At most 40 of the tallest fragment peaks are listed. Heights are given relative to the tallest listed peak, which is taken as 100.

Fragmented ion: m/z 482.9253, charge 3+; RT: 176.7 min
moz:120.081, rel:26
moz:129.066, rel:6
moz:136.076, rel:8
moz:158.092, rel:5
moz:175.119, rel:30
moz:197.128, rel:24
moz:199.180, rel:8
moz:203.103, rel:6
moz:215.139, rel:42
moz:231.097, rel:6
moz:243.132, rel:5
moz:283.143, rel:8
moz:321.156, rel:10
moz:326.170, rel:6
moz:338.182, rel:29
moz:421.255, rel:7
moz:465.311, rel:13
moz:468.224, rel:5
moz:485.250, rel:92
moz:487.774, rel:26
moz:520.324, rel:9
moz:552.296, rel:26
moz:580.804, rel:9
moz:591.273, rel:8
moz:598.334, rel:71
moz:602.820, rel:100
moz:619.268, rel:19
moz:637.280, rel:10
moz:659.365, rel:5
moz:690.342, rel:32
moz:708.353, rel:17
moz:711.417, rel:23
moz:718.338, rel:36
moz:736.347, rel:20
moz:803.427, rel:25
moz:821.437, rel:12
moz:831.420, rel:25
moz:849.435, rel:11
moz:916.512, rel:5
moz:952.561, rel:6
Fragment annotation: [(175.119, "y1 +R"), (338.182, "y2 +Y"), (485.250, "y3 +F"), (598.334, "y4 +L"), (711.417, "y5 +L"), (952.561, "y8 +AAV"), (552.296, "y9++ +E(na)"), (602.820, "y10++ +T"), (659.365, "y11++ +I"), (243.132, "b2 +EI"), (637.280, "b6"), (736.347, "b7 +V"), (849.435, "b8 +L"), (158.092, "y1-NH3"), (321.156, "y2-NH3"), (468.224, "y3-NH3"), (326.170, "b3-H2O"), (619.268, "b6-H2O"), (718.338, "b7-H2O"), (831.420, "b8-H2O"), (215.139, "a2"), (708.353, "a7"), (821.437, "a8"), (120.081, "immonium F"), (136.076, "immonium Y")]
Interpretation: EITEAAVLLFYR plus a sodium ion in place of a proton (+21.982 Da), site not determined
ID confidence: 0.90
Neutral mass: 1445.754 Da

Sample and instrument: Label-free metaproteomics of stool microbes from healthy volunteers and ulcerative colitis patients, run in parallel with 16S rRNA sequencing, to find proteins differing between the groups. A subset of samples was also enriched with a biotinylated fluorophosphonate probe to profile active serine hydrolases. Conditions of this sample: organism: human gut microbiota; material: fecal microbes (stool). Cleavage enzyme: trypsin. How were the spectra acquired? On Orbitrap Fusion, using HCD.